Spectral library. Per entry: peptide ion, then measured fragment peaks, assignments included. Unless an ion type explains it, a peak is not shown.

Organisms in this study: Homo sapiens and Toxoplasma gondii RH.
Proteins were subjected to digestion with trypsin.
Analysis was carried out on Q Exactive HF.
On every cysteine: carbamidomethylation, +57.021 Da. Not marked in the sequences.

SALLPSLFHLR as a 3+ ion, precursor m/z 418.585
1. 120.081 1 (F immonium)
2. 131.082 5 (a2)
3. 157.097 1 (int PS-CO)
4. 159.077 2 (b2)
5. 175.119 2 (y1)
6. 185.093 2 (int PS)
7. 272.160 2 (b3)
8. 285.135 1 (int FH)
9. 286.668 1 (y4²⁺)
10. 288.203 2 (y2)
11. 343.211 1 (y5²⁺)
12. 386.727 4 (y6²⁺)
13. 398.219 1 (int LFH)
14. 408.235 2 (y3-NH3)
15. 425.263 10 (y3)
16. 435.254 18 (y7²⁺)
17. 485.249 1 (int SLFH)
18. 572.332 30 (y4)
19. 582.306 2 (int PSLFH)
20. 668.391 2 (y5-NH3)
21. 685.416 35 (y5)
22. 695.388 3 (int PSLFHL)
23. 754.431 8 (y6-H2O)
24. 772.447 100 (y6)
25. 869.501 71 (y7)
Confidence: very strong, 99%

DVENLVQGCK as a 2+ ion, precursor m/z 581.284
1. 187.108 16 (a2)
2. 364.166 10 (y3)
3. 492.225 20 (y4)
4. 571.280 17 (b5)
5. 591.293 41 (y5)
6. 704.378 25 (y6)
7. 818.420 66 (y7)
8. 930.444 29 (y8-NH3)
9. 947.463 100 (y8)
Confidence: very strong, 99%